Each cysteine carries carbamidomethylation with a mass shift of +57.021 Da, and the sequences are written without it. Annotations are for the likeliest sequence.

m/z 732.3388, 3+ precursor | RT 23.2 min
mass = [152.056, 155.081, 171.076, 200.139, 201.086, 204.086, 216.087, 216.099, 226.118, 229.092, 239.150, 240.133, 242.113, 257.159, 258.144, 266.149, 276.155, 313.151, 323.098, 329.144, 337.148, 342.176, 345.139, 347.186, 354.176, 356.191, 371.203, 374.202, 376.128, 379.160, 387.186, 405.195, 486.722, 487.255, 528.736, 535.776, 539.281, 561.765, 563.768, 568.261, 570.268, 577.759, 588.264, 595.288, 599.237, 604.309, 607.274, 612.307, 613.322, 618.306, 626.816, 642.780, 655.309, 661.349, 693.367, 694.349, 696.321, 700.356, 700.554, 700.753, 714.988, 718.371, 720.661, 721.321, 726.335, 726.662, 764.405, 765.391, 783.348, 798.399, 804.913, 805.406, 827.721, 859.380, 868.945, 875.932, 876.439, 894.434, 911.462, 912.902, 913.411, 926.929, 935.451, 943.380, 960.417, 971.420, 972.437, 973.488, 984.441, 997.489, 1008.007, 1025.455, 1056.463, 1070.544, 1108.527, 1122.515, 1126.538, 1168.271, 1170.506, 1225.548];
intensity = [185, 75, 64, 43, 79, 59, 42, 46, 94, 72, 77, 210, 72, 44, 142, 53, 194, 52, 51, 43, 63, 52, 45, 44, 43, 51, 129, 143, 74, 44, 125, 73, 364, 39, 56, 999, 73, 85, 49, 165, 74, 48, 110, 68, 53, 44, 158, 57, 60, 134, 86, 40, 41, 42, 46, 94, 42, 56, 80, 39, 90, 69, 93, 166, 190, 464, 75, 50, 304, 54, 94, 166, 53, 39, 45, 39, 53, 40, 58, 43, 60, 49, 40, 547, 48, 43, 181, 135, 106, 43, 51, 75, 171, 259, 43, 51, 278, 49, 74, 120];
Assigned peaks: 155.081 [internal-PG], 201.086 [internal-AE], 216.099 [internal-SQ], 226.118 [b4-NH3 2+], 229.092 [internal-NN], 239.150 [b2-H2O], 240.133 [b2-NH3], 242.113 [internal-PGS], 257.159 [b2], 258.144 [y2-H2O], 276.155 [y2], 342.176 [internal-NNL], 347.186 [b7-H2O 2+], 354.176 [b3-NH3], 356.191 [b7 2+], 371.203 [b3], 376.128 [internal-CSQ], 379.160 [internal-SQY], 387.186 [y3-H2O], 405.195 [y3], 528.736 [y8 2+], 561.765 [b11-NH3 2+], 568.261 [y4], 570.268 [b11 2+], 595.288 [b6-NH3], 612.307 [b6], 618.306 [b12-NH3 2+], 626.816 [b12 2+], 642.780 [y10 2+], 693.367 [b7-H2O], 694.349 [b7-NH3], 696.321 [y5], 726.335 [p-H2O 3+], 726.662 [p-NH3 3+], 764.405 [b8-H2O], 765.391 [b8-NH3], 783.348 [y6], 894.434 [b9-NH3], 911.462 [b9], 912.902 [y16 2+], 913.411 [y16 2+ 13C], 943.380 [y7], 960.417 [b17 2+], 1025.455 [y18-NH3 2+], 1056.463 [y8], 1122.515 [b11-NH3], 1170.506 [y9]
Suggested sequence: QKNPGSVAENNLCSQYEEK
Assignment confidence: 0.99
Modifications: only the fixed ones
Elemental formula: C90H143N27O35S
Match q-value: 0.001
Precursor neutral mass: 2193.995 Da
Residues whose order the peaks leave open: Q1-K2, P4-S6, A8-E9, E18-K19

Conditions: Digestion: trypsin. Dissociation method: HCD.